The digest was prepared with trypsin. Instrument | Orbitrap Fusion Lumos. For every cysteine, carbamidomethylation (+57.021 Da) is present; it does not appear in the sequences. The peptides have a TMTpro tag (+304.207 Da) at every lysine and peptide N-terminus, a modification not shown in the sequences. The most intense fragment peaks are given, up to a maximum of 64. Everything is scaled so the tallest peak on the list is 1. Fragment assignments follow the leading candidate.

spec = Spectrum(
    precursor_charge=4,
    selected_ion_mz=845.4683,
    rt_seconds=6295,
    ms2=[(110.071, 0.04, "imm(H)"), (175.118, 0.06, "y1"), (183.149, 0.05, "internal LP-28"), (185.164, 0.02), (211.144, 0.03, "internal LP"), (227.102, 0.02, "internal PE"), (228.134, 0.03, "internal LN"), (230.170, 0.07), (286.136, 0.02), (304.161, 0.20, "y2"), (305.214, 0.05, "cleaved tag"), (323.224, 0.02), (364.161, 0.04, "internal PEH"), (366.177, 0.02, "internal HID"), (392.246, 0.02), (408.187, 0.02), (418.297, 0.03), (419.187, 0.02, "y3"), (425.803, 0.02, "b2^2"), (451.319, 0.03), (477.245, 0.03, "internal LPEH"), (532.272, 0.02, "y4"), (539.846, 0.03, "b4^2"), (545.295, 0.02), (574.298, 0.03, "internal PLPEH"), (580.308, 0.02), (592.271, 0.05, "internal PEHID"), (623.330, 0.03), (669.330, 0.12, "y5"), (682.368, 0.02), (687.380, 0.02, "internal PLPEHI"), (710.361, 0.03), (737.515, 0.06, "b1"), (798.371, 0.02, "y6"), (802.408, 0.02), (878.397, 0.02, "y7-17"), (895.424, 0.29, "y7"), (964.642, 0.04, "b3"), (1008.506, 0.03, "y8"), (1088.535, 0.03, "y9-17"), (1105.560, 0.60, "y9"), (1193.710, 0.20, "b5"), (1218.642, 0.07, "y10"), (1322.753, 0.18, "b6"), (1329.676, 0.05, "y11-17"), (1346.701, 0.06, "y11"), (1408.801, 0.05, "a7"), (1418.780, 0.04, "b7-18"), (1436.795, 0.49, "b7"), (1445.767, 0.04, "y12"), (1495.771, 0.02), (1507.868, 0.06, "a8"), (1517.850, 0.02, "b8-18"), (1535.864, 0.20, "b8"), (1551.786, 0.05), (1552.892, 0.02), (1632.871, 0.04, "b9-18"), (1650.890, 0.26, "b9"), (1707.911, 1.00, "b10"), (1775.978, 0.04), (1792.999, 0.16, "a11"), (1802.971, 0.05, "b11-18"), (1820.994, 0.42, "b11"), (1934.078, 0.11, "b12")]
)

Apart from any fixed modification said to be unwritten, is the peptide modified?
The answer is no.

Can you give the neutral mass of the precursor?
3377.844 Da, from (m/z − 1.00728) × 4.

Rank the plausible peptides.
KLNNDENVDGLLVQLPLPEHIDER
Probability correct: 99%

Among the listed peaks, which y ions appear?
y1, y2, y3, y4, y5, y6, y7, y8, y9, y10, y11 and y12.